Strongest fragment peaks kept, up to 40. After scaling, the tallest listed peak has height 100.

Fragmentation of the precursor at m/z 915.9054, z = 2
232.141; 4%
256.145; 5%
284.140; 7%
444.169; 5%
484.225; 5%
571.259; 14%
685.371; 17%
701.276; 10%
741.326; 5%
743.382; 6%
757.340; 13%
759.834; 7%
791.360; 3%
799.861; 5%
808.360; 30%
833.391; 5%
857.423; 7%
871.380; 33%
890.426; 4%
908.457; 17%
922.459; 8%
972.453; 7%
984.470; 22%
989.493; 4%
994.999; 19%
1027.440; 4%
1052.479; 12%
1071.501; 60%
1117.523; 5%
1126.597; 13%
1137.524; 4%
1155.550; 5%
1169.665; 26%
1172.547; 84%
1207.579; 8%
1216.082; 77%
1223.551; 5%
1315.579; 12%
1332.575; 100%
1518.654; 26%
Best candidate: SGAPWC(+57.02)TSLNWSHDGR, probability 99%
Formula: C78H111N25O25S
Theoretical neutral mass: 1829.7904 Da
Error: +3.2 ppm
Explained intensity: 59%
Cleavages seen: 11 of 15
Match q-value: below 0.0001
Protein: Guanine nucleotide-binding protein (BN1205_037410, A0A0F7VB49)
Location: 283-298
Organism: Toxoplasma gondii
Peak assignments: 232.141 -> y_2, 256.145 -> internal-PW-CO, 284.140 -> internal-PW, 444.169 -> internal-PWC(+57.02), 484.225 -> y_4, 571.259 -> y_5, 757.340 -> y_6, 759.834 -> y_12++, 808.360 -> y_13++, 871.380 -> y_7, 984.470 -> y_8, 1071.501 -> y_9, 1172.547 -> y_10, 1332.575 -> y_11, 1518.654 -> y_12

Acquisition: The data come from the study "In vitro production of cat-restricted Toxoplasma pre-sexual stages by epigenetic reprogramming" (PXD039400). Organisms in this study: Homo sapiens and Toxoplasma gondii RH. Recorded for this sample: strain: RH AP2XII-1 mAID / AP2XI-2 mAID; material: infected human foreskin fibroblast cells; genotype: AP2XII-1 and AP2XI-2 conditional double knockdown (auxin-inducible degron); treatment: indole-3-acetic acid (AP2 depletion); time: 48 h; medium: DMEM with 10% fetal bovine serum. Cleavage enzyme: trypsin. Recorded on Q Exactive HF.